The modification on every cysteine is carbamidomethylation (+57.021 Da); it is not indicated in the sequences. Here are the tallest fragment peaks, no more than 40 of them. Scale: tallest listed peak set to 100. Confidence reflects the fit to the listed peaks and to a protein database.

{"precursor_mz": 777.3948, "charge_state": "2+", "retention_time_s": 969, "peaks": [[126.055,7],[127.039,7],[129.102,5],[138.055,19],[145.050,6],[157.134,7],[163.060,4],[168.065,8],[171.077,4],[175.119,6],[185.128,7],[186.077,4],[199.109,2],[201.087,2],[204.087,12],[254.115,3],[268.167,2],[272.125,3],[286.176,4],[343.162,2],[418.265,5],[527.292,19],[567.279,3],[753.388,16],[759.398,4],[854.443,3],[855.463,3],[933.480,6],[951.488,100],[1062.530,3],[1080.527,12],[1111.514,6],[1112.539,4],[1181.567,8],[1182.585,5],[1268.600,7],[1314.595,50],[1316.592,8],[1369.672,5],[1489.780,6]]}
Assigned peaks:
m/z 175.119: y1 +R
m/z 527.292: y5
m/z 753.388: y7 +PE
m/z 854.443: y8 +T
m/z 951.488: y9 +P
m/z 1080.527: y10 +E
m/z 1181.567: y11 +T
m/z 1268.600: y12 +S
m/z 1369.672: y13 +T
m/z 185.128: b2 +AL
m/z 286.176: b3 +T
m/z 933.480: y9-H2O
m/z 1062.530: y10-H2O
m/z 268.167: b3-H2O
m/z 157.134: a2
m/z 199.109: int(PT)
Best match: ALTSTEPTPEPSPAR 99%
PTMs: none
Monoisotopic mass: 1552.7733 Da
Cleavages seen: 9 of 14
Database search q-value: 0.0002
From protein: Membralin isoform X1 (LOC551846, A0A7M7RAB7)
Residues: 567-581
Species: Apis mellifera
Order taken from the database: A1-L2, P9-E10, P11-A14

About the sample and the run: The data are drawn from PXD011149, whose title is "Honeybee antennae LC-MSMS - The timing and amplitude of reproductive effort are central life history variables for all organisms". The sample comes from Apis mellifera. The study asks why honey bees selected for royal jelly production raise far more queens, focusing on sensory differences in nurse bees. Antennal proteomes of nurse bees from unselected Italian bees and royal jelly bees (3 colonies each) were compared by label-free quantification. Cleaved with trypsin. What were the spectra measured on? Q Exactive.